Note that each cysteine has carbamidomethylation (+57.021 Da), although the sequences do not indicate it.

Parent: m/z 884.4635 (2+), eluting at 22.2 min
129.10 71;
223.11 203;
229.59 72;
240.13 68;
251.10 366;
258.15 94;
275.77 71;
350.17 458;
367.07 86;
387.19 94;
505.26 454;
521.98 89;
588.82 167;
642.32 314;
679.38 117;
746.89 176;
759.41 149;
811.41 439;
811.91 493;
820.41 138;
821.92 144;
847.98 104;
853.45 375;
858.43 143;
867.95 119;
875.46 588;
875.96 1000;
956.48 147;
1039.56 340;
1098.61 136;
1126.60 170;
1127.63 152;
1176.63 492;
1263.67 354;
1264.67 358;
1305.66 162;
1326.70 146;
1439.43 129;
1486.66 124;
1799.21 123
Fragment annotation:
m/z 129.10: y1-H2O+
m/z 223.11: a2+
m/z 251.10: b2+
m/z 258.15: y2-H2O+
m/z 350.17: b3+
m/z 387.19: y3-NH3+
m/z 505.26: y4+
m/z 588.82: y9++
m/z 642.32: y5+
m/z 746.89: b12++
m/z 759.41: y12++
m/z 811.41: b13++
m/z 811.91: b13++ isotope
m/z 875.46: parent-H2O++
m/z 875.96: parent-NH3++
m/z 1039.56: y8+
m/z 1098.61: a9+
m/z 1126.60: b9+
m/z 1176.63: y9+
m/z 1263.67: b10+
m/z 1264.67: b10+ isotope
m/z 1305.66: y10+
Possible identities: {"SYVLEHQRIHTQEK": "confident"}
Elemental formula: C77H122N24O24
Monoisotopic mass: 1766.9064 Da
Mass error: +3.4 ppm
Protein: Zinc finger protein 445 (ZNF445, P59923)
Protein positions: 610-623
Protein's organism: Homo sapiens
Order taken from the database: S1-Y2, Q7-I9, T11-Q12

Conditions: Material from Homo sapiens was analysed. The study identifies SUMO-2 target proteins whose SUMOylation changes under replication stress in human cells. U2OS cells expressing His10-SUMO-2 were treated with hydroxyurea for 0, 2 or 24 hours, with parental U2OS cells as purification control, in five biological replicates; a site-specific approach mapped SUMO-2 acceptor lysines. Sample details: strain: U2OS; treatment: untreated; time: 0 h; extract: His10-SUMO-2 conjugate purification (denaturing). Protein digestion was performed with trypsin. The fragments were produced by HCD.